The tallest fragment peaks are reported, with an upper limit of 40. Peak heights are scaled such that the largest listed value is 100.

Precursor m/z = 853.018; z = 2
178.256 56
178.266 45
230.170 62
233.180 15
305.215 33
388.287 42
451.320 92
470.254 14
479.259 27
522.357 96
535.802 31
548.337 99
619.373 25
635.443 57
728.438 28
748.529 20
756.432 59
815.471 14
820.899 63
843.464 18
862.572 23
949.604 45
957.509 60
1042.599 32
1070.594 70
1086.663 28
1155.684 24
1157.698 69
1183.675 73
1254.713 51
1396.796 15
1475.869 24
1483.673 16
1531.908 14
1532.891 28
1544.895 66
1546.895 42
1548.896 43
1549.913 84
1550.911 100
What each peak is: y1+ (451.320) | y2+ (522.357) | y3+ (635.443) | y4+ (748.529) | y5+ (862.572) | y6+ (949.604) | y7+ (1086.663) | y8+ (1157.698) | b2+ (548.337) | b3+ (619.373) | b4+ (756.432) | b5+ (843.464) | b6+ (957.509) | b6++ (479.259) | b7+ (1070.594) | b7++ (535.802) | b8+ (1183.675) | b9+ (1254.713) | b6-H2O++ (470.254) | a4+ (728.438) | a5+ (815.471) | a7+ (1042.599) | a8+ (1155.684) | whole tag (305.215)
Assignment: K[TMTpro]DAHSNLLAK[TMTpro]
Estimated confidence: strong
Bond coverage: 8 of 9; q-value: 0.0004; Source protein: Protein NipSnap homolog 2 (Nipsnap2, O55126); Protein positions: 53-62; Organism: Mus musculus

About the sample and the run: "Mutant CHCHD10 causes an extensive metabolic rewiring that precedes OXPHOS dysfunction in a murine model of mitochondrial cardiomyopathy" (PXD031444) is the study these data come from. Source species: Mus musculus. Sample conditions: material: heart. enzyme=trypsin. Mass spectrometer: Orbitrap Fusion Lumos. Fragmentation method: HCD.